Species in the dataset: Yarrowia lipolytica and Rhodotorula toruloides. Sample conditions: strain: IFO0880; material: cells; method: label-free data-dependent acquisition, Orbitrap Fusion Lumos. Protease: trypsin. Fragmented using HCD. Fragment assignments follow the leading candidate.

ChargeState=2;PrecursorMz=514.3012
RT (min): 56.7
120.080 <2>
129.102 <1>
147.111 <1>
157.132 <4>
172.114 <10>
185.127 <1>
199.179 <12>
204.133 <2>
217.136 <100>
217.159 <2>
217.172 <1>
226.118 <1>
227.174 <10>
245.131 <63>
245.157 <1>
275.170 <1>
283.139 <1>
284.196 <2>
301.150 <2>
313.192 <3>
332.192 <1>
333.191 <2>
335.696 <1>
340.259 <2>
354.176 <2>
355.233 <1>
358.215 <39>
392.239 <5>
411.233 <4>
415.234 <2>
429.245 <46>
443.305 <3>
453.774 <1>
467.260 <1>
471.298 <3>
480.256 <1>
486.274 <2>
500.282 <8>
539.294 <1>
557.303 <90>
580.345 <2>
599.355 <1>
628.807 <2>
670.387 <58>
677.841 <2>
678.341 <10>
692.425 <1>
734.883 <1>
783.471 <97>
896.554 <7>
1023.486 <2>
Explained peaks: 147.111 y1+ +K; 204.133 y2+ +G; 275.170 y3+ +A; 332.192 y4+ +G; 429.245 y5+ +P; 500.282 y6+ +A; 557.303 y7+ +G; 670.387 y8+ +L; 335.696 y8++; 783.471 y9+ +L; 392.239 y9++; 896.554 y10+ +I; 245.131 b2+ +MI; 358.215 b3+ +L; 471.298 b4+ +L; 599.355 b6+ +GA; 129.102 y1-H2O+; 217.136 a2+; 443.305 a4+; 199.179 int. IL-CO; 226.118 int. GAP; 227.174 int. IL; 283.139 int. GAPG; 284.196 int. LLG; 340.259 int. ILL; 355.233 int. LLGA
Peptide matches: {"MILLGAPGAGK": "99%"}
Modifications: none
Chemical formula: C46H82N12O12S
Calculated monoisotopic mass: 1026.5896 Da
Precursor error: -1.7 ppm
Matched intensity: 90%
Cleavages seen: 10 of 10
Stretches of unproven order: none